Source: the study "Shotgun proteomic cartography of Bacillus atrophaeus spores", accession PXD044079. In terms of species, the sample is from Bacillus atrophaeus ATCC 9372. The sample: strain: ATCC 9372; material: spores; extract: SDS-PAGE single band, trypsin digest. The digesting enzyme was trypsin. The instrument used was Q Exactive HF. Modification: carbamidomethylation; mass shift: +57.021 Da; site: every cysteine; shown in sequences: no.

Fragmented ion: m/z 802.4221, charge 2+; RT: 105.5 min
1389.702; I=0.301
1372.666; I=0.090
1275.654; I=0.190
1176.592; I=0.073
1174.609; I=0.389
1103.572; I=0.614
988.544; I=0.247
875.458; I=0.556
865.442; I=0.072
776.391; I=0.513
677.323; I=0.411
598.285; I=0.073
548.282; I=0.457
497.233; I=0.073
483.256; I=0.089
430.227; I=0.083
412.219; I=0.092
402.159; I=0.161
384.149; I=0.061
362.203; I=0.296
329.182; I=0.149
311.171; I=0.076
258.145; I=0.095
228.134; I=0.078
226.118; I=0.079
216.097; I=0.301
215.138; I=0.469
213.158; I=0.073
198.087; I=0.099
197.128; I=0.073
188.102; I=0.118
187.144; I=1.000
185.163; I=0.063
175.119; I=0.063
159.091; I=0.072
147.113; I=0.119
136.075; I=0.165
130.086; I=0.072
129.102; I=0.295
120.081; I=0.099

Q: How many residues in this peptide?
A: Length: 14 residues.

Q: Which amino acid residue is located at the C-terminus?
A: K, that is, lysine.

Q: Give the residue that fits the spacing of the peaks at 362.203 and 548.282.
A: A residue mass of 186.079, that of tryptophan (W), matches the observed gap of 186.079.

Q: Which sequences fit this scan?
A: TLNTADIVVEWSQK
Estimated confidence: confident, 99%

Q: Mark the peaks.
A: 147.113 y1, 362.203 y3, 548.282 y4, 677.323 y5, 776.391 y6, 875.458 y7, 988.544 y8, 1103.572 y9, 1174.609 y10, 1275.654 y11, 1389.702 y12, 215.138 b2, 329.182 b3, 430.227 b4, 129.102 y1-H2O, 130.086 y1-NH3, 258.145 y2-NH3, 1372.666 y12-NH3, 197.128 b2-H2O, 311.171 b3-H2O, 412.219 b4-H2O, 483.256 b5-H2O, 598.285 b6-H2O, 187.144 a2, 185.163 internal-IV-CO, 188.102 internal-NT-CO, 198.087 internal-NT-H2O, 213.158 internal-IV, 216.097 internal-NT, 228.134 internal-LN, 402.159 internal-NTAD, 159.091 immonium W

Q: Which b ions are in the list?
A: b2, b3 and b4.

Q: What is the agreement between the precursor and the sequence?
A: We calculate m/z 802.4199, so the error is +2.7 ppm.

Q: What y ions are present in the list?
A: y1, y3, y4, y5, y6, y7, y8, y9, y10, y11 and y12.